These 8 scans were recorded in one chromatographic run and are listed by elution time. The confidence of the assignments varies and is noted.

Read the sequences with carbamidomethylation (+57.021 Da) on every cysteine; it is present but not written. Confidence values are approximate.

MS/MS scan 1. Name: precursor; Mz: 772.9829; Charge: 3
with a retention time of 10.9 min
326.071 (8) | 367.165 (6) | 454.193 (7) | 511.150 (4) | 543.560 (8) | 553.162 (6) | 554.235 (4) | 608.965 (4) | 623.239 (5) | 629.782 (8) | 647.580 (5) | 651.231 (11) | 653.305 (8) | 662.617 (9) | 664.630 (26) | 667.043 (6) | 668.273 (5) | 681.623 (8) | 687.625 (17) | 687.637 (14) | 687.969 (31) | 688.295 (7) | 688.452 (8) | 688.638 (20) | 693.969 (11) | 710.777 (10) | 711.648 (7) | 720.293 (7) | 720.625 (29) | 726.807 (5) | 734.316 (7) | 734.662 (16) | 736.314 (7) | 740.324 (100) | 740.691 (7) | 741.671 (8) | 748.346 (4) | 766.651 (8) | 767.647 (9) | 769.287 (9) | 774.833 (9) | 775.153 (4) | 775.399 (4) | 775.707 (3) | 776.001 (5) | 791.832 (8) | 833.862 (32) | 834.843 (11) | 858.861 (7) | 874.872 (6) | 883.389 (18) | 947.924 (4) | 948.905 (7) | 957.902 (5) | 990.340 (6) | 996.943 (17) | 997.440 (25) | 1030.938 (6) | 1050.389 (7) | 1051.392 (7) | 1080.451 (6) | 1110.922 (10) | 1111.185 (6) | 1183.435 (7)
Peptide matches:
  SAS(+79.97)PEVSEGHENQHGQESEAK (confidence 80%)
  S(+79.97)ASPEVSEGHENQHGQESEAK (confidence 10%)
Labelled peaks under the best match:
326.071 (8) [b3] | 367.165 (6) [unassigned] | 454.193 (7) [b5-H3PO4] | 511.150 (4) [unassigned] | 543.560 (8) [unassigned] | 553.162 (6) [unassigned] | 554.235 (4) [unassigned] | 608.965 (4) [unassigned] | 623.239 (5) [a6] | 629.782 (8) [unassigned] | 647.580 (5) [unassigned] | 651.231 (11) [b6] | 653.305 (8) [unassigned] | 662.617 (9) [unassigned] | 664.630 (26) [y18^3] | 667.043 (6) [unassigned] | 668.273 (5) [unassigned] | 681.623 (8) [unassigned] | 687.625 (17) [unassigned] | 687.637 (14) [unassigned] | 687.969 (31) [unassigned] | 688.295 (7) [y12-H2O^2] | 688.452 (8) [unassigned] | 688.638 (20) [unassigned] | 693.969 (11) [unassigned] | 710.777 (10) [unassigned] | 711.648 (7) [unassigned] | 720.293 (7) [y19^3] | 720.625 (29) [unassigned] | 726.807 (5) [unassigned] | 734.316 (7) [unassigned] | 734.662 (16) [unassigned] | 736.314 (7) [b14-H3PO4^2] | 740.324 (100) [prec-H3PO4^3] | 740.691 (7) [unassigned] | 741.671 (8) [unassigned] | 748.346 (4) [y7] | 766.651 (8) [unassigned] | 767.647 (9) [unassigned] | 769.287 (9) [unassigned] | 774.833 (9) [unassigned] | 775.153 (4) [unassigned] | 775.399 (4) [unassigned] | 775.707 (3) [unassigned] | 776.001 (5) [unassigned] | 791.832 (8) [unassigned] | 833.862 (32) [y15^2] | 834.843 (11) [unassigned] | 858.861 (7) [unassigned] | 874.872 (6) [y16-NH3^2] | 883.389 (18) [y16^2] | 947.924 (4) [y17^2] | 948.905 (7) [unassigned] | 957.902 (5) [unassigned] | 990.340 (6) [unassigned] | 996.943 (17) [unassigned] | 997.440 (25) [unassigned] | 1030.938 (6) [y19-H3PO4^2] | 1050.389 (7) [b19^2] | 1051.392 (7) [unassigned] | 1080.451 (6) [unassigned] | 1110.922 (10) [unassigned] | 1111.185 (6) [unassigned] | 1183.435 (7) [unassigned]

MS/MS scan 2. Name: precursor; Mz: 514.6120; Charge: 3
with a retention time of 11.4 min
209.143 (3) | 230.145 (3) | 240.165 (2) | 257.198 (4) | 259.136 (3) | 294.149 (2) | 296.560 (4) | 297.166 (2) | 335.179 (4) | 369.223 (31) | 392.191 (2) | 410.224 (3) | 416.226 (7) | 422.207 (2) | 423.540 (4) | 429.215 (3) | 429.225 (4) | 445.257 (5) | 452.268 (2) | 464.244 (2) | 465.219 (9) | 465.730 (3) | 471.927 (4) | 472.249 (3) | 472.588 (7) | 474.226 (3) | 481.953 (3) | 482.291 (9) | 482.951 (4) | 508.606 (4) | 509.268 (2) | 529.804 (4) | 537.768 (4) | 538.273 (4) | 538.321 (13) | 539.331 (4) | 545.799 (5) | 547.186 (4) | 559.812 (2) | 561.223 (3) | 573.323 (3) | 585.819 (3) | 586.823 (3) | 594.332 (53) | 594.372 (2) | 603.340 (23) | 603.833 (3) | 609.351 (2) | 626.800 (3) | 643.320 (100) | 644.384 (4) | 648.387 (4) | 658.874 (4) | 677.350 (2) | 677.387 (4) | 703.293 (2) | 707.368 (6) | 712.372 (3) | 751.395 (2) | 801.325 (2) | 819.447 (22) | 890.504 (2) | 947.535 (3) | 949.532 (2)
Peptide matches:
  KKPNATRPVT(+79.97)PPR (confidence 98%)
Labelled peaks:
209.143 (3) [unassigned] | 230.145 (3) [unassigned] | 240.165 (2) [unassigned] | 257.198 (4) [b2] | 259.136 (3) [unassigned] | 294.149 (2) [unassigned] | 296.560 (4) [unassigned] | 297.166 (2) [unassigned] | 335.179 (4) [unassigned] | 369.223 (31) [y3] | 392.191 (2) [unassigned] | 410.224 (3) [unassigned] | 416.226 (7) [unassigned] | 422.207 (2) [unassigned] | 423.540 (4) [unassigned] | 429.215 (3) [y11^3] | 429.225 (4) [unassigned] | 445.257 (5) [unassigned] | 452.268 (2) [y4-H3PO4] | 464.244 (2) [unassigned] | 465.219 (9) [unassigned] | 465.730 (3) [unassigned] | 471.927 (4) [unassigned] | 472.249 (3) [unassigned] | 472.588 (7) [unassigned] | 474.226 (3) [unassigned] | 481.953 (3) [prec-H3PO4^3] | 482.291 (9) [unassigned] | 482.951 (4) [unassigned] | 508.606 (4) [prec-H2O^3] | 509.268 (2) [unassigned] | 529.804 (4) [unassigned] | 537.768 (4) [y9^2] | 538.273 (4) [y9^2 iso1] | 538.321 (13) [b10-H3PO4^2] | 539.331 (4) [b5] | 545.799 (5) [y10-H3PO4^2] | 547.186 (4) [unassigned] | 559.812 (2) [unassigned] | 561.223 (3) [unassigned] | 573.323 (3) [unassigned] | 585.819 (3) [unassigned] | 586.823 (3) [unassigned] | 594.332 (53) [y11-H3PO4^2] | 594.372 (2) [unassigned] | 603.340 (23) [unassigned] | 603.833 (3) [unassigned] | 609.351 (2) [unassigned] | 626.800 (3) [unassigned] | 643.320 (100) [y11^2] | 644.384 (4) [unassigned] | 648.387 (4) [y6-H3PO4] | 658.874 (4) [unassigned] | 677.350 (2) [unassigned] | 677.387 (4) [unassigned] | 703.293 (2) [unassigned] | 707.368 (6) [y12^2] | 712.372 (3) [unassigned] | 751.395 (2) [unassigned] | 801.325 (2) [unassigned] | 819.447 (22) [unassigned] | 890.504 (2) [unassigned] | 947.535 (3) [unassigned] | 949.532 (2) [unassigned]

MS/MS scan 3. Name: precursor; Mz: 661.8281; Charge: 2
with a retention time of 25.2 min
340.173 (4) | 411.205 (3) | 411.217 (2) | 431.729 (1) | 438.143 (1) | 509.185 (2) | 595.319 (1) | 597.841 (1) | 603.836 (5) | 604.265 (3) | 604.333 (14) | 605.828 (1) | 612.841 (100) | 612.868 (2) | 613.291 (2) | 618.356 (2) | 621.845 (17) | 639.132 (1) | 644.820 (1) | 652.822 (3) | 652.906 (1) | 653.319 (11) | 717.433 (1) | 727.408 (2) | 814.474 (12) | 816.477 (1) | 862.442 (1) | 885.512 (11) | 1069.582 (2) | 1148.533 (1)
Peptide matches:
  RNS(+79.97)APVSVSAVR (confidence 90%)
Labelled peaks:
340.173 (4) [b3-H3PO4] | 411.205 (3) [b4-H3PO4] | 411.217 (2) [unassigned] | 431.729 (1) [unassigned] | 438.143 (1) [b3] | 509.185 (2) [b4] | 595.319 (1) [unassigned] | 597.841 (1) [unassigned] | 603.836 (5) [unassigned] | 604.265 (3) [unassigned] | 604.333 (14) [unassigned] | 605.828 (1) [unassigned] | 612.841 (100) [prec-H3PO4^2] | 612.868 (2) [unassigned] | 613.291 (2) [unassigned] | 618.356 (2) [y6] | 621.845 (17) [unassigned] | 639.132 (1) [unassigned] | 644.820 (1) [unassigned] | 652.822 (3) [prec-H2O^2] | 652.906 (1) [unassigned] | 653.319 (11) [prec-NH3^2] | 717.433 (1) [y7] | 727.408 (2) [unassigned] | 814.474 (12) [y8] | 816.477 (1) [unassigned] | 862.442 (1) [unassigned] | 885.512 (11) [y9] | 1069.582 (2) [unassigned] | 1148.533 (1) [b11]

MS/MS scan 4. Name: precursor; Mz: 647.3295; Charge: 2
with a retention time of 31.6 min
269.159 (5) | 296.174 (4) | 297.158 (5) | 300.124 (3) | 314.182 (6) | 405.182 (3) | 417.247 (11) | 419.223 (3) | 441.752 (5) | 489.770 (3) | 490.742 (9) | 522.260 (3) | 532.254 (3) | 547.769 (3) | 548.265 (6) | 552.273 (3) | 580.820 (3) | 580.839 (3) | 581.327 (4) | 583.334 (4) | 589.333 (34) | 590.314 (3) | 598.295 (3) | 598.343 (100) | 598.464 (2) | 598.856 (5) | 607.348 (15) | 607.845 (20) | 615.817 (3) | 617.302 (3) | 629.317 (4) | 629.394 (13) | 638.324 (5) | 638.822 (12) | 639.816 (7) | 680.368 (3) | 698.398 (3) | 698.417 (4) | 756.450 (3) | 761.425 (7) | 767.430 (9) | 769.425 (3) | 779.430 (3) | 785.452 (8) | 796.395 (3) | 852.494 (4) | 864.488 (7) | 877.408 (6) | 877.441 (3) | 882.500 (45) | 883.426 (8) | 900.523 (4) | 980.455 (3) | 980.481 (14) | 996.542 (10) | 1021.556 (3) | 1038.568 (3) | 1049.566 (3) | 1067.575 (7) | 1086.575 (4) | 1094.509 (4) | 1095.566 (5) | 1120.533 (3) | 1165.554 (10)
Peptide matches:
  KANPSS(+79.97)LVLER (confidence 98%)
Labelled peaks:
269.159 (5) [unassigned] | 296.174 (4) [b3-H2O] | 297.158 (5) [b3-NH3] | 300.124 (3) [unassigned] | 314.182 (6) [b3] | 405.182 (3) [unassigned] | 417.247 (11) [y3] | 419.223 (3) [unassigned] | 441.752 (5) [y8-H3PO4^2] | 489.770 (3) [unassigned] | 490.742 (9) [y8^2] | 522.260 (3) [unassigned] | 532.254 (3) [unassigned] | 547.769 (3) [y9^2] | 548.265 (6) [unassigned] | 552.273 (3) [unassigned] | 580.820 (3) [unassigned] | 580.839 (3) [unassigned] | 581.327 (4) [unassigned] | 583.334 (4) [unassigned] | 589.333 (34) [unassigned] | 590.314 (3) [unassigned] | 598.295 (3) [unassigned] | 598.343 (100) [prec-H3PO4^2] | 598.464 (2) [unassigned] | 598.856 (5) [unassigned] | 607.348 (15) [unassigned] | 607.845 (20) [unassigned] | 615.817 (3) [unassigned] | 617.302 (3) [unassigned] | 629.317 (4) [unassigned] | 629.394 (13) [y5] | 638.324 (5) [prec-H2O^2] | 638.822 (12) [prec-NH3^2] | 639.816 (7) [unassigned] | 680.368 (3) [b7-H3PO4] | 698.398 (3) [unassigned] | 698.417 (4) [y6-H3PO4] | 756.450 (3) [unassigned] | 761.425 (7) [unassigned] | 767.430 (9) [unassigned] | 769.425 (3) [unassigned] | 779.430 (3) [b8-H3PO4] | 785.452 (8) [y7-H3PO4] | 796.395 (3) [y6] | 852.494 (4) [unassigned] | 864.488 (7) [unassigned] | 877.408 (6) [b8] | 877.441 (3) [unassigned] | 882.500 (45) [y8-H3PO4] | 883.426 (8) [y7] | 900.523 (4) [unassigned] | 980.455 (3) [unassigned] | 980.481 (14) [y8] | 996.542 (10) [y9-H3PO4] | 1021.556 (3) [b10-H3PO4] | 1038.568 (3) [unassigned] | 1049.566 (3) [unassigned] | 1067.575 (7) [y10-H3PO4] | 1086.575 (4) [unassigned] | 1094.509 (4) [y9] | 1095.566 (5) [unassigned] | 1120.533 (3) [unassigned] | 1165.554 (10) [y10]

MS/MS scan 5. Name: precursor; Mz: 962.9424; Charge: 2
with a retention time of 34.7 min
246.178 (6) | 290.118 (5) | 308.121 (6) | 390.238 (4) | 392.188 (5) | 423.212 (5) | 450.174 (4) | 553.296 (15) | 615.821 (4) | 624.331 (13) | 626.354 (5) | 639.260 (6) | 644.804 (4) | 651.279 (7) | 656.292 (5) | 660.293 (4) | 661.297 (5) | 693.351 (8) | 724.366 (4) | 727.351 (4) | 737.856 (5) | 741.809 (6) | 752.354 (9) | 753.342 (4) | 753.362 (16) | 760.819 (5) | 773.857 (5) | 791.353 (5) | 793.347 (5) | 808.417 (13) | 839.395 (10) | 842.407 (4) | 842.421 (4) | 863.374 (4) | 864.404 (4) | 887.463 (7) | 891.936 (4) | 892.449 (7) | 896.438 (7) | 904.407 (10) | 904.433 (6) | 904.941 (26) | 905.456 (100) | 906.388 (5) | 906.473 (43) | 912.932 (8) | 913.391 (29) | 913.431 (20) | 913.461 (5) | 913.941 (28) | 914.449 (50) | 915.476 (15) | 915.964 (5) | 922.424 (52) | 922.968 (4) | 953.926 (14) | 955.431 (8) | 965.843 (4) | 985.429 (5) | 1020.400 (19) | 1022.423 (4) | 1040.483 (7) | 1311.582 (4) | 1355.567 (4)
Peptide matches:
  LSLEGDHST(+79.97)PPSAYGSVK (confidence 85%)
  LSLEGDHS(+79.97)TPPSAYGSVK (confidence 10%)
Labelled peaks under the best match:
246.178 (6) [y2] | 290.118 (5) [unassigned] | 308.121 (6) [int YGS] | 390.238 (4) [y4] | 392.188 (5) [unassigned] | 423.212 (5) [unassigned] | 450.174 (4) [unassigned] | 553.296 (15) [y5] | 615.821 (4) [unassigned] | 624.331 (13) [y6] | 626.354 (5) [unassigned] | 639.260 (6) [unassigned] | 644.804 (4) [unassigned] | 651.279 (7) [b12^2] | 656.292 (5) [unassigned] | 660.293 (4) [unassigned] | 661.297 (5) [unassigned] | 693.351 (8) [y7-H2O] | 724.366 (4) [unassigned] | 727.351 (4) [unassigned] | 737.856 (5) [unassigned] | 741.809 (6) [y14^2] | 752.354 (9) [b7] | 753.342 (4) [unassigned] | 753.362 (16) [unassigned] | 760.819 (5) [unassigned] | 773.857 (5) [unassigned] | 791.353 (5) [b16-H3PO4^2] | 793.347 (5) [unassigned] | 808.417 (13) [y8] | 839.395 (10) [b8] | 842.407 (4) [unassigned] | 842.421 (4) [unassigned] | 863.374 (4) [unassigned] | 864.404 (4) [unassigned] | 887.463 (7) [y9-H2O] | 891.936 (4) [unassigned] | 892.449 (7) [unassigned] | 896.438 (7) [unassigned] | 904.407 (10) [unassigned] | 904.433 (6) [unassigned] | 904.941 (26) [unassigned] | 905.456 (100) [y9] | 906.388 (5) [y17^2] | 906.473 (43) [unassigned] | 912.932 (8) [unassigned] | 913.391 (29) [unassigned] | 913.431 (20) [unassigned] | 913.461 (5) [unassigned] | 913.941 (28) [prec-H3PO4^2] | 914.449 (50) [prec-H3PO4^2 iso1] | 915.476 (15) [unassigned] | 915.964 (5) [unassigned] | 922.424 (52) [b9-H3PO4] | 922.968 (4) [unassigned] | 953.926 (14) [prec-H2O^2] | 955.431 (8) [unassigned] | 965.843 (4) [unassigned] | 985.429 (5) [unassigned] | 1020.400 (19) [b9] | 1022.423 (4) [unassigned] | 1040.483 (7) [unassigned] | 1311.582 (4) [unassigned] | 1355.567 (4) [unassigned]

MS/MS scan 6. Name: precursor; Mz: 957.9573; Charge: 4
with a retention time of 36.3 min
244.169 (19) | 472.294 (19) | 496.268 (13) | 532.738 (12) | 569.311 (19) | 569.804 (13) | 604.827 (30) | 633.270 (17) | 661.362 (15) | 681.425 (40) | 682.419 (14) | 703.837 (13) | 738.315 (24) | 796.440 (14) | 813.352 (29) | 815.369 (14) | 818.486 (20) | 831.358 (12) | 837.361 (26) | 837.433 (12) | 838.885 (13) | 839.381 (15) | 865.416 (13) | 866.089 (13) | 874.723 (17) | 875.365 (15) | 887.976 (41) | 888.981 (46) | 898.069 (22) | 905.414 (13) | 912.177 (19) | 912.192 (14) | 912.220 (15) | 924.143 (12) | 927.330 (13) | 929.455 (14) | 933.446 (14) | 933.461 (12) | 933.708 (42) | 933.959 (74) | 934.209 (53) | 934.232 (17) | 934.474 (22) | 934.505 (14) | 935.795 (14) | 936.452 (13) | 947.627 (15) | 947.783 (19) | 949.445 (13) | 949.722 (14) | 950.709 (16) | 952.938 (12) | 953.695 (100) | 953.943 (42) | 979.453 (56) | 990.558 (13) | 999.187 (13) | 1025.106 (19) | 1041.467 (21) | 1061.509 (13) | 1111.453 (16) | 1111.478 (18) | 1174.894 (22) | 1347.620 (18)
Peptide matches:
  SPQNSHSHSTPSSSVRPNS(+79.97)PSPTALAFGDHPIVQPK (confidence 45%)
  S(+79.97)PQNSHSHSTPSSSVRPNSPSPTALAFGDHPIVQPK (confidence 20%)
  SPQNSHSHST(+79.97)PSSSVRPNSPSPTALAFGDHPIVQPK (confidence 10%)
  none of these (confidence 25%)
Labelled peaks under the best match:
244.169 (19) [y2] | 472.294 (19) [unassigned] | 496.268 (13) [unassigned] | 532.738 (12) [unassigned] | 569.311 (19) [y10^2] | 569.804 (13) [unassigned] | 604.827 (30) [y11^2] | 633.270 (17) [b6-H2O] | 661.362 (15) [y12^2] | 681.425 (40) [y6] | 682.419 (14) [unassigned] | 703.837 (13) [unassigned] | 738.315 (24) [b7] | 796.440 (14) [unassigned] | 813.352 (29) [unassigned] | 815.369 (14) [unassigned] | 818.486 (20) [y7] | 831.358 (12) [unassigned] | 837.361 (26) [unassigned] | 837.433 (12) [unassigned] | 838.885 (13) [b16^2] | 839.381 (15) [b16^2 iso1] | 865.416 (13) [unassigned] | 866.089 (13) [unassigned] | 874.723 (17) [unassigned] | 875.365 (15) [b8] | 887.976 (41) [y17^2] | 888.981 (46) [unassigned] | 898.069 (22) [b26^3] | 905.414 (13) [unassigned] | 912.177 (19) [unassigned] | 912.192 (14) [unassigned] | 912.220 (15) [unassigned] | 924.143 (12) [unassigned] | 927.330 (13) [unassigned] | 929.455 (14) [unassigned] | 933.446 (14) [unassigned] | 933.461 (12) [prec-H3PO4^4] | 933.708 (42) [prec-H3PO4^4 iso1] | 933.959 (74) [prec-H3PO4^4 iso2] | 934.209 (53) [prec-H3PO4^4 iso3] | 934.232 (17) [unassigned] | 934.474 (22) [unassigned] | 934.505 (14) [unassigned] | 935.795 (14) [unassigned] | 936.452 (13) [unassigned] | 947.627 (15) [unassigned] | 947.783 (19) [unassigned] | 949.445 (13) [unassigned] | 949.722 (14) [unassigned] | 950.709 (16) [unassigned] | 952.938 (12) [unassigned] | 953.695 (100) [prec-NH3^4] | 953.943 (42) [prec-NH3^4 iso1] | 979.453 (56) [unassigned] | 990.558 (13) [unassigned] | 999.187 (13) [unassigned] | 1025.106 (19) [unassigned] | 1041.467 (21) [unassigned] | 1061.509 (13) [unassigned] | 1111.453 (16) [unassigned] | 1111.478 (18) [b21-NH3^2] | 1174.894 (22) [unassigned] | 1347.620 (18) [unassigned]

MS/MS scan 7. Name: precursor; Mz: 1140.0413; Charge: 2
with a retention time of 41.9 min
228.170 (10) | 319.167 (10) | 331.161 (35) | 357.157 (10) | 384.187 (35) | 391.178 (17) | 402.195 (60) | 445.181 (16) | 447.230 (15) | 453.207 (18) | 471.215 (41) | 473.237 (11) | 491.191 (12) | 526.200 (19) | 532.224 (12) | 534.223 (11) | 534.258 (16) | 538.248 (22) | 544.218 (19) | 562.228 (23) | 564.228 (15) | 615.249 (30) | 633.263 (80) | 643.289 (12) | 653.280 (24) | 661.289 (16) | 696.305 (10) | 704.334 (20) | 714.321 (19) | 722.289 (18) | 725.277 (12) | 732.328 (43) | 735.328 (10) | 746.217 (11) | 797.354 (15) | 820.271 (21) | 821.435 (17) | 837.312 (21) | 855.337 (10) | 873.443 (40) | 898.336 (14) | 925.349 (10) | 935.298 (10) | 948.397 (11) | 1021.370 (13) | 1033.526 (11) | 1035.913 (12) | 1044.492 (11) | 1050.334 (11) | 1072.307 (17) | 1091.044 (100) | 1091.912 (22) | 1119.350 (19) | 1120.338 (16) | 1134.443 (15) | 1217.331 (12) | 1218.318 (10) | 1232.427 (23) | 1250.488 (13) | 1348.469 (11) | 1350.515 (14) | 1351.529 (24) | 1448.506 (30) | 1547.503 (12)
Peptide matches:
  VGVKPVGS(+79.97)DPDFQPELSGAGSR (confidence 90%)
Labelled peaks:
228.170 (10) [a3] | 319.167 (10) [y3] | 331.161 (35) [unassigned] | 357.157 (10) [unassigned] | 384.187 (35) [unassigned] | 391.178 (17) [unassigned] | 402.195 (60) [unassigned] | 445.181 (16) [unassigned] | 447.230 (15) [y5] | 453.207 (18) [unassigned] | 471.215 (41) [unassigned] | 473.237 (11) [unassigned] | 491.191 (12) [unassigned] | 526.200 (19) [unassigned] | 532.224 (12) [unassigned] | 534.223 (11) [unassigned] | 534.258 (16) [y6] | 538.248 (22) [unassigned] | 544.218 (19) [unassigned] | 562.228 (23) [unassigned] | 564.228 (15) [unassigned] | 615.249 (30) [unassigned] | 633.263 (80) [unassigned] | 643.289 (12) [unassigned] | 653.280 (24) [unassigned] | 661.289 (16) [unassigned] | 696.305 (10) [unassigned] | 704.334 (20) [unassigned] | 714.321 (19) [unassigned] | 722.289 (18) [unassigned] | 725.277 (12) [unassigned] | 732.328 (43) [unassigned] | 735.328 (10) [unassigned] | 746.217 (11) [unassigned] | 797.354 (15) [unassigned] | 820.271 (21) [unassigned] | 821.435 (17) [b9-H3PO4] | 837.312 (21) [unassigned] | 855.337 (10) [unassigned] | 873.443 (40) [y9] | 898.336 (14) [unassigned] | 925.349 (10) [unassigned] | 935.298 (10) [unassigned] | 948.397 (11) [y18^2] | 1021.370 (13) [unassigned] | 1033.526 (11) [b11-H3PO4] | 1035.913 (12) [unassigned] | 1044.492 (11) [unassigned] | 1050.334 (11) [unassigned] | 1072.307 (17) [unassigned] | 1091.044 (100) [prec-H3PO4^2] | 1091.912 (22) [unassigned] | 1119.350 (19) [unassigned] | 1120.338 (16) [unassigned] | 1134.443 (15) [unassigned] | 1217.331 (12) [unassigned] | 1218.318 (10) [unassigned] | 1232.427 (23) [unassigned] | 1250.488 (13) [unassigned] | 1348.469 (11) [unassigned] | 1350.515 (14) [unassigned] | 1351.529 (24) [unassigned] | 1448.506 (30) [unassigned] | 1547.503 (12) [unassigned]

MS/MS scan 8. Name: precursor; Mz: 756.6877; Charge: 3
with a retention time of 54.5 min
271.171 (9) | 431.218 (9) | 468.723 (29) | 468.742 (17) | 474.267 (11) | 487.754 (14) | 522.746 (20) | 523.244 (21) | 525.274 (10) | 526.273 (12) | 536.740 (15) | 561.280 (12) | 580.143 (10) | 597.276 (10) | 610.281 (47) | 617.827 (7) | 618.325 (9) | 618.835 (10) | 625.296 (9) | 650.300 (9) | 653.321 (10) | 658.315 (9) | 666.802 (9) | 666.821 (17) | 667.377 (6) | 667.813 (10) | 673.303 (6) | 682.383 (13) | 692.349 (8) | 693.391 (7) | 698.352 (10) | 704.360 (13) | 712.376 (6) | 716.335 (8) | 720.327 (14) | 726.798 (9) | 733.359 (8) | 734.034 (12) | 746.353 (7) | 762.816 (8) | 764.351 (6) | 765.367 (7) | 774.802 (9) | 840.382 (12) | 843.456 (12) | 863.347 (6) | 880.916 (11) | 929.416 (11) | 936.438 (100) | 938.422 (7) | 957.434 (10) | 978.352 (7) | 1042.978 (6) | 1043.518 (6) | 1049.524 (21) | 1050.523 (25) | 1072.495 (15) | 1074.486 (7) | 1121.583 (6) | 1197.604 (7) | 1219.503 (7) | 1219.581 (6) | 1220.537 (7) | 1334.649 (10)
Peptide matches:
  RPTPQDS(+79.97)PIFLPVDDTSFR (confidence 85%)
  RPT(+79.97)PQDSPIFLPVDDTSFR (confidence 5%)
Labelled peaks under the best match:
271.171 (9) [unassigned] | 431.218 (9) [b8-H3PO4^2] | 468.723 (29) [y8^2] | 468.742 (17) [unassigned] | 474.267 (11) [unassigned] | 487.754 (14) [b9-H3PO4^2] | 522.746 (20) [unassigned] | 523.244 (21) [unassigned] | 525.274 (10) [y9^2] | 526.273 (12) [unassigned] | 536.740 (15) [b9^2] | 561.280 (12) [b10-H3PO4^2] | 580.143 (10) [unassigned] | 597.276 (10) [unassigned] | 610.281 (47) [b10^2] | 617.827 (7) [b11-H3PO4^2] | 618.325 (9) [b11-H3PO4^2 iso1] | 618.835 (10) [unassigned] | 625.296 (9) [y5] | 650.300 (9) [unassigned] | 653.321 (10) [unassigned] | 658.315 (9) [b11-NH3^2] | 666.802 (9) [unassigned] | 666.821 (17) [b11^2] | 667.377 (6) [unassigned] | 667.813 (10) [unassigned] | 673.303 (6) [unassigned] | 682.383 (13) [unassigned] | 692.349 (8) [unassigned] | 693.391 (7) [unassigned] | 698.352 (10) [unassigned] | 704.360 (13) [unassigned] | 712.376 (6) [unassigned] | 716.335 (8) [unassigned] | 720.327 (14) [unassigned] | 726.798 (9) [unassigned] | 733.359 (8) [unassigned] | 734.034 (12) [unassigned] | 746.353 (7) [unassigned] | 762.816 (8) [unassigned] | 764.351 (6) [unassigned] | 765.367 (7) [unassigned] | 774.802 (9) [unassigned] | 840.382 (12) [unassigned] | 843.456 (12) [unassigned] | 863.347 (6) [unassigned] | 880.916 (11) [unassigned] | 929.416 (11) [unassigned] | 936.438 (100) [y8] | 938.422 (7) [unassigned] | 957.434 (10) [y16^2] | 978.352 (7) [unassigned] | 1042.978 (6) [unassigned] | 1043.518 (6) [unassigned] | 1049.524 (21) [y9] | 1050.523 (25) [y9 iso1] | 1072.495 (15) [b9] | 1074.486 (7) [unassigned] | 1121.583 (6) [b10-H3PO4] | 1197.604 (7) [unassigned] | 1219.503 (7) [unassigned] | 1219.581 (6) [unassigned] | 1220.537 (7) [unassigned] | 1334.649 (10) [unassigned]

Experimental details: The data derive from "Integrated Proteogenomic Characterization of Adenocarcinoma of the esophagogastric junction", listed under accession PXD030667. The biological material was derived from Homo sapiens. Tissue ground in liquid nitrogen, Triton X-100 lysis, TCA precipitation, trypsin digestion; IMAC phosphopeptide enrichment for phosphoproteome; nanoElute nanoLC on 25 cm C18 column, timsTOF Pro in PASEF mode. The proteins were cleaved with trypsin.